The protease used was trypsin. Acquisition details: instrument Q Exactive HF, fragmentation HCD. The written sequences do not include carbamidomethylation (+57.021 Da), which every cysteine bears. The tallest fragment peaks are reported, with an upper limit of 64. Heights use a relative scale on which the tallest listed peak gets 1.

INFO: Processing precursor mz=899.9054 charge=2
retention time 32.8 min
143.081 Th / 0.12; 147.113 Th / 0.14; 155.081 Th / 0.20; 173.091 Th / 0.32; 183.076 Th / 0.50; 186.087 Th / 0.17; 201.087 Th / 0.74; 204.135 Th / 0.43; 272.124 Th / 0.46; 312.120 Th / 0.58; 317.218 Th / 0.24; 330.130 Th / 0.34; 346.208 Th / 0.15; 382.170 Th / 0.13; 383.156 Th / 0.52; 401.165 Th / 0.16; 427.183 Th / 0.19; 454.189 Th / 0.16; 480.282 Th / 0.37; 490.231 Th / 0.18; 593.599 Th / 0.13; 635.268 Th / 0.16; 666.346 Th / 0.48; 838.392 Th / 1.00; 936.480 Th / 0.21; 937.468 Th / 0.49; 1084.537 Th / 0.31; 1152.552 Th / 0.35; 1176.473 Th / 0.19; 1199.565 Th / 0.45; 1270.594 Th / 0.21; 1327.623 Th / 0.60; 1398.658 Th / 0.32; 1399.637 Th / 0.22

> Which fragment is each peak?
internal AA (143.08), y1 (147.11), a2 (173.09), b2-H2O (183.08), b2 (201.09), y2 (204.14), internal AEA (272.12), b3-H2O (312.12), y3 (317.22), b3 (330.13), b4-H2O (383.16), b4 (401.17), b5-H2O (454.19), y4 (480.28), y6 (666.35), y8 (838.39), y9 (937.47), y10 (1084.54), y11 (1199.57), y12 (1270.59), y13 (1327.62), y14 (1398.66)

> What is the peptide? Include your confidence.
EAEAAGADFVGDADYIGK
P(correct): 0.90

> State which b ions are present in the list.
b2, b3 and b4.

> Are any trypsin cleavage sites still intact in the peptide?
None were missed.

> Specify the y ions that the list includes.
y1, y2, y3, y4, y6, y8, y9, y10, y11, y12, y13 and y14.

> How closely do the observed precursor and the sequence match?
Theory gives m/z 899.9101; the error is then -5.3 ppm.